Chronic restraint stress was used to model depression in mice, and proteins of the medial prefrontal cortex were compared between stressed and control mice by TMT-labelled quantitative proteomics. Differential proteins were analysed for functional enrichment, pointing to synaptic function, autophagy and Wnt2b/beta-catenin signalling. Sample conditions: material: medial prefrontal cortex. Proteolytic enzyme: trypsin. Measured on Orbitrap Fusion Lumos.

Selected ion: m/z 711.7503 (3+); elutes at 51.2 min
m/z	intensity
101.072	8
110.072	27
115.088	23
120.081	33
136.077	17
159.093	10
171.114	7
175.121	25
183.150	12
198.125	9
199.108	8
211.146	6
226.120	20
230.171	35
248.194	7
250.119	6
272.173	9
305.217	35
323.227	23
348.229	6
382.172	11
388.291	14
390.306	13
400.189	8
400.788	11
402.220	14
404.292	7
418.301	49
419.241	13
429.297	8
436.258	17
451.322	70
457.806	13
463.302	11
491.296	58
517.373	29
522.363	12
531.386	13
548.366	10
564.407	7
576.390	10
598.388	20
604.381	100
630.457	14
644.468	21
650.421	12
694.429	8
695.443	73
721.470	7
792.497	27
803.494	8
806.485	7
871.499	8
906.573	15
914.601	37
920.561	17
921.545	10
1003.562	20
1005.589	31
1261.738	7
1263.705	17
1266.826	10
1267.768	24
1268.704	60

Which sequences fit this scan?
(+304.21)-WIPTSNPLPQPFK(+304.21)
Match probability: 0.99
Alternative assignments: none

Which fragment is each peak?
y1 at 451.322; y2 at 598.388; y3 at 695.443; y3^2+ at 348.229; y5 at 920.561; b1 at 491.296; b2 at 604.381; b6 at 1003.562; y4-17 at 806.485; b5-18 at 871.499; a1 at 463.302; a2 at 576.390; internal PLPQ at 436.258; imm. Q at 101.072; imm. F at 120.081; imm. W at 159.093; intact tag at 305.217

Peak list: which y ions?
y1, y2, y3 and y5.

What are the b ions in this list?
b1, b2 and b6.

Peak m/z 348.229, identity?
Peak m/z 348.229 -> y3^2+: the last 3 residues (PFK), charge 2+.